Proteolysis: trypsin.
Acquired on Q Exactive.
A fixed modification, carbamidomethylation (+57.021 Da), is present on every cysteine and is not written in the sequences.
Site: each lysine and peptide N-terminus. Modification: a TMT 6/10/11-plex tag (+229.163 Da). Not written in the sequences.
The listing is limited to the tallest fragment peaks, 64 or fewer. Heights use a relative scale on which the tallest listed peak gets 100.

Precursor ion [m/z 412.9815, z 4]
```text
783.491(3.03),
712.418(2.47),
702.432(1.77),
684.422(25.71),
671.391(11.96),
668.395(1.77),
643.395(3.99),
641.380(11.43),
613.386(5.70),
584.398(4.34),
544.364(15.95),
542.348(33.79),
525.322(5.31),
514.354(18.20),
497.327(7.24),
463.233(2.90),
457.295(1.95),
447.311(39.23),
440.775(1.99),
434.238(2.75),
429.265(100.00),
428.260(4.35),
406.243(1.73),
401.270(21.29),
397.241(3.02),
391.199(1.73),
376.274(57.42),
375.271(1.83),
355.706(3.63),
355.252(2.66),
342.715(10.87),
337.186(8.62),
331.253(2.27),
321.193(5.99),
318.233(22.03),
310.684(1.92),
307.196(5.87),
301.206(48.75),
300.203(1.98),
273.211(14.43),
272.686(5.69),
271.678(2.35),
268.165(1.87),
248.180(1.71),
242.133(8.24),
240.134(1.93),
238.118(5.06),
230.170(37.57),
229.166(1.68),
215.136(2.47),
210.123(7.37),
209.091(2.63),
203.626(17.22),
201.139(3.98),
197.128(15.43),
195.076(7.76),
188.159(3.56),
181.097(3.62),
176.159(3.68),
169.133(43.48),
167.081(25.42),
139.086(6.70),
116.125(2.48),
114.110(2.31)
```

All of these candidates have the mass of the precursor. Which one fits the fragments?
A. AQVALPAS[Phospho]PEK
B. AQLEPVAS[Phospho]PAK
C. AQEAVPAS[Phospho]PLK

B (AQLEPVAS[Phospho]PAK). Totals of matched b and y ions: 3 for A, 8 for B and 3 for C.

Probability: 99%
Peak assignments: 429.265 [b2], 376.274 [y1], 301.206 [b1], 169.133 [internal-PV-CO], 447.311 [y2], 230.170 [tag ion], 542.348 [b3], 684.422 [y5-H3PO4], 401.270 [a2], 514.354 [a3], 544.364 [y3], 197.128 [internal-PV], 273.211 [a1], 671.391 [b4], 342.715 [y5-H3PO4^2+], 307.196 [y4-H3PO4^2+], 613.386 [y4-H3PO4], 272.686 [y3^2+], 525.322 [b3-NH3], 643.395 [a4], 783.491 [y6-H3PO4], 440.775 [y7-H3PO4^2+], 268.165 [internal-PVA]